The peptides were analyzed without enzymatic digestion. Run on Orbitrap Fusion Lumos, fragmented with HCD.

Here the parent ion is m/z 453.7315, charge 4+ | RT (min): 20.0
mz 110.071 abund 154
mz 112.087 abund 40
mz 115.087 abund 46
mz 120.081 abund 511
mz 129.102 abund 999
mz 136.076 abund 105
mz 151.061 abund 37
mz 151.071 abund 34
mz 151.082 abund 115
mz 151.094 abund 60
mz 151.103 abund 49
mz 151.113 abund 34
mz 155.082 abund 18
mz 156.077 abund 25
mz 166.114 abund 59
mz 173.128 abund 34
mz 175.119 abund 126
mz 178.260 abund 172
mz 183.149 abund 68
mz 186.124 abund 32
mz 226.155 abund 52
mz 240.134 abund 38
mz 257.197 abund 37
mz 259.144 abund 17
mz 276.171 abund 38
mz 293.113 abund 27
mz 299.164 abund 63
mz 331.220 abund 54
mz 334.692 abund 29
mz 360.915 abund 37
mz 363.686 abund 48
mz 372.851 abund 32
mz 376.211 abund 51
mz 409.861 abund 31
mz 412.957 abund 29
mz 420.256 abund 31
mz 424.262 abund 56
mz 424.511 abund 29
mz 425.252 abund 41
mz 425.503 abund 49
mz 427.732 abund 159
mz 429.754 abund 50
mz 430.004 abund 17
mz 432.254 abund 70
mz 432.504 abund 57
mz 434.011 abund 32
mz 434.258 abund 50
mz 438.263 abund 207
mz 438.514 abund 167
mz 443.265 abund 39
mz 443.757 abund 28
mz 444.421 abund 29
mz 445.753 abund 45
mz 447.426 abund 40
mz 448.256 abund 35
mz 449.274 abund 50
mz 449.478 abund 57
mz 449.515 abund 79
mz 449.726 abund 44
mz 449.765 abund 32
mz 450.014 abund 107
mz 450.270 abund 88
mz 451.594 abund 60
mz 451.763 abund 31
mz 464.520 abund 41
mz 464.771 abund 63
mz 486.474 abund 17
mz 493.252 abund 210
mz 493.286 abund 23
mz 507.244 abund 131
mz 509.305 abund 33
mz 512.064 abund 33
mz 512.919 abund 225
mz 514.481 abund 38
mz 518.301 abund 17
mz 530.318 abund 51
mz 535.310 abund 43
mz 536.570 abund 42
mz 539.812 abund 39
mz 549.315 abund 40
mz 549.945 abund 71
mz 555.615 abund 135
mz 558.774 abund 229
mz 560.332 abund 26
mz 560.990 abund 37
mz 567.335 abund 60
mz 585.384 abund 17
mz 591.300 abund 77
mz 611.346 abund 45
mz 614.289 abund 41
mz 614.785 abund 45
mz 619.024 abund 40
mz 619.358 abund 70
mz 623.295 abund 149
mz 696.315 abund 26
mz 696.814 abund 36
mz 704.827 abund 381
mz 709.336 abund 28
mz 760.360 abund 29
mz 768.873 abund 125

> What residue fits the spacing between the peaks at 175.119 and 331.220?
The separation is 156.101, consistent with arginine (R) at residue mass 156.101.

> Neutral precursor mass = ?
1810.897 Da [(m/z − 1.00728) × 4].

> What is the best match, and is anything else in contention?
FKKYEMMKEHERR - 99%

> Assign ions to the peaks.
ion	m/z
immonium H	110.07
immonium R-NH3	112.09
immonium F	120.08
immonium Y	136.08
y2++	166.11
y1	175.12
int. KK	257.20
b2-NH3	259.14
b2	276.17
int. YE	293.11
y4++	299.16
y2	331.22
y5++	363.69
y8+++	372.85
y6++	427.73
parent-NH3++++	449.48
parent-NH3++++ isotope	449.73
y7++	493.25
y11+++	512.92
b4-H2O	549.32
y12+++	555.62
y8++	558.77
y9-H2O++	614.29
y9-NH3++	614.79
y9++	623.30
y10-NH3++	696.32
y10-NH3++ isotope	696.81
y10++	704.83
y5-NH3	709.34
y11-NH3++	760.36
y11++	768.87